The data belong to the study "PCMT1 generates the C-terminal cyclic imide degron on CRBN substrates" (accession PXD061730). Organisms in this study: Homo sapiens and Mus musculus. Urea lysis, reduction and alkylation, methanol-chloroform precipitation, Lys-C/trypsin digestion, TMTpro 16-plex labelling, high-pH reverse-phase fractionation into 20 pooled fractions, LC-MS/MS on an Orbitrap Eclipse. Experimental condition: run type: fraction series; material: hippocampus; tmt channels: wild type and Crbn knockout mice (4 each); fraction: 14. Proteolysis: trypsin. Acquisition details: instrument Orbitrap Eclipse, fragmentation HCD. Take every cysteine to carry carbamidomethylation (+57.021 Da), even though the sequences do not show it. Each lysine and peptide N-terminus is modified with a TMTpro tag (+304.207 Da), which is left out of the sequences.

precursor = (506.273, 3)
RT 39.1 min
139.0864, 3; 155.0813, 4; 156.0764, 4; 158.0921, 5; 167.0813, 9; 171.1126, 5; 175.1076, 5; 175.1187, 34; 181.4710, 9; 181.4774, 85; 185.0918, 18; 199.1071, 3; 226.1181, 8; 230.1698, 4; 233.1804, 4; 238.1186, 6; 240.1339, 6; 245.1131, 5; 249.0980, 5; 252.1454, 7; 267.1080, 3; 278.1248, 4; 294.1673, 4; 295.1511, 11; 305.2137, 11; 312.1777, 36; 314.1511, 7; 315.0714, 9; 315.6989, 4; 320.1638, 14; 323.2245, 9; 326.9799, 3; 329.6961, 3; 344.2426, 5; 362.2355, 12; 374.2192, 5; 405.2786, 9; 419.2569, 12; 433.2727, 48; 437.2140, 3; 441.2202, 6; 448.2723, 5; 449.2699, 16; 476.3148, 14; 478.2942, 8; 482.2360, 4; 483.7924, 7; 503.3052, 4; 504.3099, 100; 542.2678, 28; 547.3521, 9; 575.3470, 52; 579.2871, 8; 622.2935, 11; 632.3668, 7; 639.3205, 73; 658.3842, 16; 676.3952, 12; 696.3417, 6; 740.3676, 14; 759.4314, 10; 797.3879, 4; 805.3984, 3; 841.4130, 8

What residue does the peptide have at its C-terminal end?
It is arginine (R).

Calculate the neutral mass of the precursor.
1515.797 Da, obtained as 3 × (m/z − 1.00728).

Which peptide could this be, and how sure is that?
GAAATTTPTEHR (0.99)

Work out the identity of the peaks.
175.1187 is y1; 312.1777 is y2; 441.2202 is y3; 542.2678 is y4; 639.3205 is y5; 320.1638 is y5++; 740.3676 is y6; 841.4130 is y7; 362.2355 is b1; 433.2727 is b2; 504.3099 is b3; 575.3470 is b4; 676.3952 is b5; 158.0921 is y1-NH3; 294.1673 is y2-H2O; 295.1511 is y2-NH3; 622.2935 is y5-NH3; 658.3842 is b5-H2O; 759.4314 is b6-H2O; 405.2786 is a2; 476.3148 is a3; 547.3521 is a4; 171.1126 is internal TP-CO; 199.1071 is internal TP; 249.0980 is internal EH-H2O; 267.1080 is internal EH; 305.2137 is whole tag

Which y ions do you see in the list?
y1, y2, y3, y4, y5, y6 and y7.

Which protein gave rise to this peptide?
Serine/threonine-protein kinase WNK1 (Wnk1, P83741, Mus musculus), residues 65 to 76.

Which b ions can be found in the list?
b1, b2, b3, b4 and b5.

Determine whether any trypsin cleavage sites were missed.
No missed sites.